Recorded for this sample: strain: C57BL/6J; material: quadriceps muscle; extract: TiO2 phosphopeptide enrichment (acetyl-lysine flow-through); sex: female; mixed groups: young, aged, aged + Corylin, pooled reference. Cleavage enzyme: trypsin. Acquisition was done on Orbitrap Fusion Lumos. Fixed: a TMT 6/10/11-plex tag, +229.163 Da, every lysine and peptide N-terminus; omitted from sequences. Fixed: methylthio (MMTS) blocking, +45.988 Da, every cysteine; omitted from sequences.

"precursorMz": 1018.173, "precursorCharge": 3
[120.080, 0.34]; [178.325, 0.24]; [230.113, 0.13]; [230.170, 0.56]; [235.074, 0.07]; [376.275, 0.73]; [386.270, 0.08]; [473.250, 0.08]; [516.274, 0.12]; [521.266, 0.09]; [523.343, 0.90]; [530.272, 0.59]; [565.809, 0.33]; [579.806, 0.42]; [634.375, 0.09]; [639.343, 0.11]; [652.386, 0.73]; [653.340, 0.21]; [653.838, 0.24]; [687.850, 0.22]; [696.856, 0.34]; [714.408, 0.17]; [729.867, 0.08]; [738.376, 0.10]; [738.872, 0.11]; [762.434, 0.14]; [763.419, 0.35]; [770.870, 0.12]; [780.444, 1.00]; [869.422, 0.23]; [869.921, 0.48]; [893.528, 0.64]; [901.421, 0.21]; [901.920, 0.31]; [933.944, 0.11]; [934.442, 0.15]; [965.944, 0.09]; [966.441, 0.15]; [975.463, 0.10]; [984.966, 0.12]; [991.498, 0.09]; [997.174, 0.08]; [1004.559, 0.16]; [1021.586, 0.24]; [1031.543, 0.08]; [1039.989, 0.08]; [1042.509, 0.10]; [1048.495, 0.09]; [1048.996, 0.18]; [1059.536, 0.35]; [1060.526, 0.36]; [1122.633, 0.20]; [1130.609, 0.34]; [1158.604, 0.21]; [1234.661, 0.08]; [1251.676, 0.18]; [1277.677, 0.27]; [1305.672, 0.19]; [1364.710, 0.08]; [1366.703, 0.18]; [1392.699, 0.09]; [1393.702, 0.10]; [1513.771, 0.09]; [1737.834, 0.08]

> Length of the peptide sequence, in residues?
The peptide is 23 residues long.

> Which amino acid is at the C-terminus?
Lysine [K].

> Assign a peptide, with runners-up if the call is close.
- RAGAEGSSNVFSM(+15.99)FDQ(+0.98)TQIQEFK | 0.99

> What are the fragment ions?
780.444 = y4; 523.343 = y2; 652.386 = y3; 376.275 = y1; 893.528 = y5; 530.272 = b9++; 230.170 = whole tag; 579.806 = b10++; 1059.536 = b9; 763.419 = y4-NH3; 696.856 = b12++; 120.080 = imm F; 1130.609 = a10; 901.920 = b15++ isotope; 1277.677 = a11; 1021.586 = y6; 653.838 = b11++ isotope; 687.850 = b12-H2O++; 653.340 = b11++; 1158.604 = b10; 901.421 = b15++; 1122.633 = y7; 1305.672 = b11; 1251.676 = y8; 1366.703 = y9; 714.408 = b5; 1004.559 = y6-NH3; 966.441 = b16++ isotope; 762.434 = y4-H2O; 230.113 = int(TQ); 1393.702 = b12 isotope; 1042.509 = b9-NH3; 634.375 = y3-H2O; 965.944 = b16++; 1513.771 = y10; 521.266 = b9-H2O++; 1392.699 = b12; 473.250 = b8++; 386.270 = b1; 1737.834 = b15-CH4SO; 1031.543 = a9; 1364.710 = a12; 235.074 = int(SM(+15.99))

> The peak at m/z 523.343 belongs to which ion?
m/z 523.343 corresponds to y2, i.e. the last 2 residues (FK), charge 1+.